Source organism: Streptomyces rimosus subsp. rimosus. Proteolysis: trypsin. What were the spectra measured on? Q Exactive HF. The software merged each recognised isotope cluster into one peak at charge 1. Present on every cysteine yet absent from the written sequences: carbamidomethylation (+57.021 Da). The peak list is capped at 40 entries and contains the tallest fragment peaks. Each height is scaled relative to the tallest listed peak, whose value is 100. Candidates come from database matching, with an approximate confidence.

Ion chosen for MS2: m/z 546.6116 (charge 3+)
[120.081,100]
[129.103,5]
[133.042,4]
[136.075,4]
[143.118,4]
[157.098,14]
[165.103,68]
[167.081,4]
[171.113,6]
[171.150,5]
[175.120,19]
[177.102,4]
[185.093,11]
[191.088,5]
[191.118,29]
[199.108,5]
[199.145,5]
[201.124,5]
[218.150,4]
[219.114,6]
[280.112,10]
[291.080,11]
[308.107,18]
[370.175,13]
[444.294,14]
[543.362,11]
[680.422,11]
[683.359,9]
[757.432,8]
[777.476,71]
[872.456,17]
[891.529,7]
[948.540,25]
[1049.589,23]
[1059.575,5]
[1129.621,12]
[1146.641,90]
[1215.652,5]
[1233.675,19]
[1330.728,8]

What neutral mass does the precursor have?
By the relation M = (m/z − 1.00728) × 3, M is 1636.813 Da.

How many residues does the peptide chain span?
It contains 15 residues.

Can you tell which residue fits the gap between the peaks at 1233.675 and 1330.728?
The two peaks differ by 97.053; this matches proline (P), residue mass 97.053.

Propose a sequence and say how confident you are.
FCPSPTGNPHVGLVR, near certain, 99%

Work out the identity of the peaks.
immonium F = 120.081 | internal-VG-CO = 129.103 | immonium C(cam) = 133.042 | internal-GL-CO = 143.118 | internal-VG = 157.098 | internal-PS-H2O = 167.081 | internal-GL = 171.113 | y(1) = 175.120 | internal-PS = 185.093 | internal-PT = 199.108 | a(2) = 280.112 | b(2) = 308.107 | internal-PTGN = 370.175 | y(4) = 444.294 | y(5) = 543.362 | y(6) = 680.422 | y(7) = 777.476 | y(9) = 948.540 | y(10) = 1049.589 | y(11)-NH3 = 1129.621 | y(11) = 1146.641 | y(12)-H2O = 1215.652 | y(12) = 1233.675 | y(13) = 1330.728

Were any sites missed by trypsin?
There are none.